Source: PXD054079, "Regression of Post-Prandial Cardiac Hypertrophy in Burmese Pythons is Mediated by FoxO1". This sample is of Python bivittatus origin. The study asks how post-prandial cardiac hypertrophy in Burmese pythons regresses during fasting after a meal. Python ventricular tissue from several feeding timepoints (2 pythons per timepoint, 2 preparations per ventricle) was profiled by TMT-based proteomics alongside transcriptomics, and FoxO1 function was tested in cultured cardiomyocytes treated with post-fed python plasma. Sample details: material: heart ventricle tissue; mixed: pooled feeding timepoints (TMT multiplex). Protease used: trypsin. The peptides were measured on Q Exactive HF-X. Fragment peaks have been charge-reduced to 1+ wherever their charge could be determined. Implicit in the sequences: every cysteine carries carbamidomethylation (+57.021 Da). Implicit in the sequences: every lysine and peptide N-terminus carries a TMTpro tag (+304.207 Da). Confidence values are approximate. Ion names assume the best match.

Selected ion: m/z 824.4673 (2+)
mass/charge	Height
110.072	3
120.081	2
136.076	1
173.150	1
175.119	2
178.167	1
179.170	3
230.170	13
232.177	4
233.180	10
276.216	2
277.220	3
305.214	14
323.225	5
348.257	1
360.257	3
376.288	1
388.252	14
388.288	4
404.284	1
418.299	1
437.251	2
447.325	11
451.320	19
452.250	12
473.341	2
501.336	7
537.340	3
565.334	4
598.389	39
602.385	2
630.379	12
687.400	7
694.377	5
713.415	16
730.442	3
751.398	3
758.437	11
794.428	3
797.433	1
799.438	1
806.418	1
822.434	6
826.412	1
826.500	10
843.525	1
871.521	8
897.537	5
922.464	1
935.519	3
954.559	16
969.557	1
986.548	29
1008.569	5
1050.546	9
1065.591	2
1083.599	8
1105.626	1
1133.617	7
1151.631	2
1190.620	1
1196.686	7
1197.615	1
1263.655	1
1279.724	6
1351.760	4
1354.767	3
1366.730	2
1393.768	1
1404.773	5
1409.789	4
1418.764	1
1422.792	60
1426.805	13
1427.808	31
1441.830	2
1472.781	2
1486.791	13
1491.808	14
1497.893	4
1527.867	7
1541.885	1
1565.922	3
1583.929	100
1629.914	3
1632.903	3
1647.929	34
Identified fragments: 451.32 y1, 598.39 y2, 713.42 y3, 826.50 y4, 897.54 y5, 954.56 y6, 1083.60 y7, 1196.69 y8, 452.25 b1, 565.33 b2, 694.38 b3, 751.40 b4, 822.43 b5, 935.52 b6, 1050.55 b7, 1197.62 b8, 1065.59 y7-18, 501.34 b2-64, 630.38 b3-64, 687.40 b4-64, 758.44 b5-64, 871.52 b6-64, 986.55 b7-64, 1133.62 b8-64, 537.34 a2, 1647.93 precursor, 120.08 imm F, 305.21 tag ion
Suggested sequence: M[Oxidation]IEGALDFK (very strong, 99%)
Modified residues: oxidation on M1
Precursor error: +0.1 ppm
Bond coverage: 8 of 8
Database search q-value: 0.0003
Stretches of unproven order: none